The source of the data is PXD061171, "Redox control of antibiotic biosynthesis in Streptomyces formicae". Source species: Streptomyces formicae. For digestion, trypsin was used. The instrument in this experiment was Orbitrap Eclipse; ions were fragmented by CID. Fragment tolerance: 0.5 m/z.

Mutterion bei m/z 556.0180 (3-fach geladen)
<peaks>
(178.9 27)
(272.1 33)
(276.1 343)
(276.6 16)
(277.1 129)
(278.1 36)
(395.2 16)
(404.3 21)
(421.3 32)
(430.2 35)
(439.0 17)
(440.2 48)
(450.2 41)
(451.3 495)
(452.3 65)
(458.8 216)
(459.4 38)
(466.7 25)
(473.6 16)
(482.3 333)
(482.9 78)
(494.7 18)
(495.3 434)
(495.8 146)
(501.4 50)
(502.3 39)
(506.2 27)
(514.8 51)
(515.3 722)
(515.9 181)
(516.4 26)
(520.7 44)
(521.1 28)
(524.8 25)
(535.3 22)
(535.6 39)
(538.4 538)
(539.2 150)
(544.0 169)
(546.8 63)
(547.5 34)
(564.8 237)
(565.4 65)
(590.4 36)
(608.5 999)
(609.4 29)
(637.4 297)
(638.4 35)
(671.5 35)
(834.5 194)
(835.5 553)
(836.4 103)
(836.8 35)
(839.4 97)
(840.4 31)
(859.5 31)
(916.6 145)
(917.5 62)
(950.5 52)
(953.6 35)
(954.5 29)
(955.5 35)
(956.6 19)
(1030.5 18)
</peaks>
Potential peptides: {"(+304.21)-LATPTAGIVSK(+304.21)": "99%"}
Mods: a TMTpro tag on the N-terminus and a TMTpro tag on K11
Formula: C63[13C]14H134N14[15N]4O21
Calculated mass: 1665.0322 Da
Precursor error: -0.0 ppm
Matched intensity: 50%
Source protein: Putative lipoprotein oligopeptide binding protein (KY5_1458c, A0A291Q4Q0)
Protein positions: 173-183
Observed mass: 1665.032 Da
Residues whose order the peaks leave open: L1-T3, P4-A6
Labelled peaks:
y1+	451.3
y2+	538.4
y3+	637.4
y5++	404.3
b3+	590.4
b6+	859.5
b7+	916.6
b7++	458.8
b8++	515.3
b9++	564.8
b10++	608.5
y1+ M+1	452.3
y2+ M+1	539.2
y3+ M+1	638.4
b7+ M+1	917.5